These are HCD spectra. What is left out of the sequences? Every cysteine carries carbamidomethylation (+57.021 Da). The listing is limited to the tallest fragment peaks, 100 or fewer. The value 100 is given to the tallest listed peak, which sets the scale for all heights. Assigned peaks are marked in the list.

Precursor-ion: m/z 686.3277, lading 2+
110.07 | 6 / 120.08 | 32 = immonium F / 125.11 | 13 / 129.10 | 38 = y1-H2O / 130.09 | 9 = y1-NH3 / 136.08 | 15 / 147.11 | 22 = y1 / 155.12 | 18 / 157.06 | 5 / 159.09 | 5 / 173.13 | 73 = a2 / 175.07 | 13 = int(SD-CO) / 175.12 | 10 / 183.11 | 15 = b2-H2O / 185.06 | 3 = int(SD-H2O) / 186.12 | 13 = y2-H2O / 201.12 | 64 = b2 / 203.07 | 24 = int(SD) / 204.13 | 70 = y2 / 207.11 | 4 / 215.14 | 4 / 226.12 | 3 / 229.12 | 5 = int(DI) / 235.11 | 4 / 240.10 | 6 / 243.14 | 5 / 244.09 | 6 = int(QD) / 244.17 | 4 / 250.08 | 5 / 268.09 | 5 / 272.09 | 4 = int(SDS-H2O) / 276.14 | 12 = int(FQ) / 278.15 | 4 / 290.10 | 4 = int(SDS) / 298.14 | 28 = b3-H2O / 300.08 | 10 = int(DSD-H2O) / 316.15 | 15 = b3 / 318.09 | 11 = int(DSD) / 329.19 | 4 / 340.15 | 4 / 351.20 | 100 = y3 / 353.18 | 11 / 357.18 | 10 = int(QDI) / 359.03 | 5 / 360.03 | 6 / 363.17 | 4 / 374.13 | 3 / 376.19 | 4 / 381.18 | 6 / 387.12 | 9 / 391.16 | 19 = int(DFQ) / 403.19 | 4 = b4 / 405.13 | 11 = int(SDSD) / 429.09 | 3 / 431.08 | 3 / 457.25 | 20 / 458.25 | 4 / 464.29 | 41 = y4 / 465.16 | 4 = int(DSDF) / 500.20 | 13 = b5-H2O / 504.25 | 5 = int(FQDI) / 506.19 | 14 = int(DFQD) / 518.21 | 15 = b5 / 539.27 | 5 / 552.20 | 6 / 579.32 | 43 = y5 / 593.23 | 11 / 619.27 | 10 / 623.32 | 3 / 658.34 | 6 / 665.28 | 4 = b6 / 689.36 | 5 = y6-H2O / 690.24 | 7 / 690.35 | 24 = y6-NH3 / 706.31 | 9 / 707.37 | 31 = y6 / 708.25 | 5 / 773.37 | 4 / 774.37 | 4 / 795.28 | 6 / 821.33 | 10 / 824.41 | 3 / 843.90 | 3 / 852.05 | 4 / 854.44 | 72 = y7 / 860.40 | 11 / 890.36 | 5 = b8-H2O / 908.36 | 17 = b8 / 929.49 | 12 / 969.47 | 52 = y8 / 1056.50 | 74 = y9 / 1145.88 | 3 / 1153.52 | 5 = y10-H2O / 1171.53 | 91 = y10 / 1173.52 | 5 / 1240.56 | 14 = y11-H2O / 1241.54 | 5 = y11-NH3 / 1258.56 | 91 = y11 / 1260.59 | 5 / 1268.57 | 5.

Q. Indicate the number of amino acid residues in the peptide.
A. It contains 12 residues.

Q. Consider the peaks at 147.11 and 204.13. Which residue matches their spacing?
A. That is a gap of 57.02, so it matches glycine (G) (residue mass 57.02).

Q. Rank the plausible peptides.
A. LSDSDFQDIFGK - high

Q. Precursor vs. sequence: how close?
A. The error is +4.0 ppm, given a calculated m/z of 686.3250.

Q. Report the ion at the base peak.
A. m/z 351.20 is labelled y3, which refers to the last 3 residues (FGK), charge 1+.